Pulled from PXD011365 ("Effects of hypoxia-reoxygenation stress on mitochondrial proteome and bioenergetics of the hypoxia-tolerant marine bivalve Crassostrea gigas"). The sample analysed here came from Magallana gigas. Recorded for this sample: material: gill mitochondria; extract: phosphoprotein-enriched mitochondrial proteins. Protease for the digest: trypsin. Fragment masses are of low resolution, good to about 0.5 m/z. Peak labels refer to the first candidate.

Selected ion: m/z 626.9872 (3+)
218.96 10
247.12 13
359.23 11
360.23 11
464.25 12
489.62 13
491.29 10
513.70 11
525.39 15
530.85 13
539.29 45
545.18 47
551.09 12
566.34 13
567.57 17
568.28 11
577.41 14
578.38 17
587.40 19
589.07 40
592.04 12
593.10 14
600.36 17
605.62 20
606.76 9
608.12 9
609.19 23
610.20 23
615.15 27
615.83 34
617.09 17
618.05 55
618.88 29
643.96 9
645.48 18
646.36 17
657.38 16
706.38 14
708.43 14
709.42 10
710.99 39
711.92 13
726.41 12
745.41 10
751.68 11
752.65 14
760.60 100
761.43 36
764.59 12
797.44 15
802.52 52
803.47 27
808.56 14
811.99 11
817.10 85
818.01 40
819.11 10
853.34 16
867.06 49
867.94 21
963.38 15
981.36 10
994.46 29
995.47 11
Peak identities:
464.25 y4
593.10 y5
706.38 y6
853.34 y7
981.36 y8
491.29 y8^2
577.41 y10^2
657.38 y11^2
811.99 y14^2
566.34 b6
726.41 b7
797.44 b8
513.70 b10^2
587.40 b11^2
643.96 b12^2
817.10 b15^2
867.06 b16^2
359.23 y3-18
360.23 y3-17
708.43 b13^2 or b7-18
First choice: AGKPVIC[Carbamidomethyl]ATQM[Oxidation]LESMVK
ID confidence: 99%
Elemental formula: C79H139N21O25S3
Theoretical neutral mass: 1877.9413 Da
Error: -0.8 ppm
Observed mass: 1877.940 Da
Stretches of unproven order: A1-K3, P4-I6, S14-M15